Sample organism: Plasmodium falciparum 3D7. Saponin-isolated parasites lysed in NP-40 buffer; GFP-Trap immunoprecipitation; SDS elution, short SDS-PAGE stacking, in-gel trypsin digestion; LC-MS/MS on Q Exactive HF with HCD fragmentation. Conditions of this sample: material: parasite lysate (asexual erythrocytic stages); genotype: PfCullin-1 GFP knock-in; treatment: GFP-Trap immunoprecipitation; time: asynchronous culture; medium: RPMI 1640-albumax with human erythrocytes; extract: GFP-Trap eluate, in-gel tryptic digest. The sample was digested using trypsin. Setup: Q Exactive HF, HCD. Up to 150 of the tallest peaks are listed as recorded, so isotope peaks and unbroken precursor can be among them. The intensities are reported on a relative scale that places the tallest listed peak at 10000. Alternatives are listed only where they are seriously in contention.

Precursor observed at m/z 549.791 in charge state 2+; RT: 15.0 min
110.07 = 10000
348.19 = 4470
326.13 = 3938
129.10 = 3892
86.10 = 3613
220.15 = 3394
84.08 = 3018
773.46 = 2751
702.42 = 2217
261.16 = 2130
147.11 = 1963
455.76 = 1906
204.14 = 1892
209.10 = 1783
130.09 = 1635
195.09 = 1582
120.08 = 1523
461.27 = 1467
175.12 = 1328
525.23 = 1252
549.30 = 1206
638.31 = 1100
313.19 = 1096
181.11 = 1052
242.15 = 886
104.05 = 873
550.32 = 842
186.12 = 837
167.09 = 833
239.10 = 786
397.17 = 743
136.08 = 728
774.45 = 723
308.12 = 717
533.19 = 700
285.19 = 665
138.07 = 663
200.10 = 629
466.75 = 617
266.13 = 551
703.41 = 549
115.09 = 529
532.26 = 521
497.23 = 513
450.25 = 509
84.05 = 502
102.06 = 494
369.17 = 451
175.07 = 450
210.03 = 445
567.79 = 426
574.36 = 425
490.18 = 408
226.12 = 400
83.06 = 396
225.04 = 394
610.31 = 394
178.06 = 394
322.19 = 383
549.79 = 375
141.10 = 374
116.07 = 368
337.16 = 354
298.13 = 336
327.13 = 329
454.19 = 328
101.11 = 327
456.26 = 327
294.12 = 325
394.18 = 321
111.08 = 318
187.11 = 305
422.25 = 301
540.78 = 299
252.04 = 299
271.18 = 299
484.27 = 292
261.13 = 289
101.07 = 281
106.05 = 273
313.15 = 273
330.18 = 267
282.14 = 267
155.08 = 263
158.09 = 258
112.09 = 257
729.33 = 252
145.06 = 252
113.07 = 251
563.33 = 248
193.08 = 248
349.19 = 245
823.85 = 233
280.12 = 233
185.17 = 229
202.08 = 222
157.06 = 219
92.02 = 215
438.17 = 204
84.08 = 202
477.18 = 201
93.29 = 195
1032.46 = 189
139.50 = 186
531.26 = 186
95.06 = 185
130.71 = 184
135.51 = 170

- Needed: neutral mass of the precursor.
  A neutral mass of 1097.567 Da follows from (m/z − 1.00728) × 2.

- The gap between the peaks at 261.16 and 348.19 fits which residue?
  That is a gap of 87.03, so it matches serine (S) (residue mass 87.03).

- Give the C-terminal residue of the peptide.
  K, lysine.

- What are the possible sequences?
  MGHAGALISGGK 99%

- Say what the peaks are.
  [(110.07, "H immonium"), (348.19, "y(4)"), (326.13, "b(3)"), (129.10, "y(1)-H2O"), (86.10, "L/I immonium"), (84.08, "K-NH3 immonium"), (773.46, "y(9)"), (702.42, "y(8)"), (261.16, "y(3)"), (147.11, "y(1)"), (455.76, "y(10)²⁺"), (204.14, "y(2)"), (209.10, "int(HA)"), (130.09, "y(1)-NH3"), (195.09, "int(GH)"), (461.27, "y(5)"), (525.23, "b(6)"), (638.31, "b(7)"), (313.19, "int(AGAL)"), (181.11, "int(HA-CO)"), (242.15, "int(GAL)"), (104.05, "M immonium"), (186.12, "y(2)-H2O"), (167.09, "int(GH-CO)"), (397.17, "b(4)"), (308.12, "b(3)-H2O"), (200.10, "int(AGA)"), (266.13, "int(GHA)"), (369.17, "a(4)"), (574.36, "y(6)"), (610.31, "a(7)"), (549.79, "parent²⁺"), (337.16, "int(HAGA)"), (298.13, "a(3)"), (327.13, "b(3) M+1"), (454.19, "b(5)"), (101.11, "K immonium"), (111.08, "H immonium M+1"), (187.11, "y(2)-NH3"), (540.78, "parent-H2O²⁺"), (484.27, "y(11)²⁺"), (330.18, "y(4)-H2O"), (145.06, "int(SG)"), (349.19, "y(4) M+1"), (202.08, "int(SGG)")]

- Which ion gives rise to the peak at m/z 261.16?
  Assignment for m/z 261.16: y(3), i.e. the last 3 residues (GGK), charge 1+.

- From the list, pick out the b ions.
  b3, b4, b5, b6 and b7.

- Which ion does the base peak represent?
  m/z 110.07, ion H immonium, the immonium ion of histidine.

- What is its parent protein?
  Succinate--CoA ligase [ADP-forming] subunit alpha, mitochondrial (PF3D7_1108500, Q8IIR8), residues 280 to 291.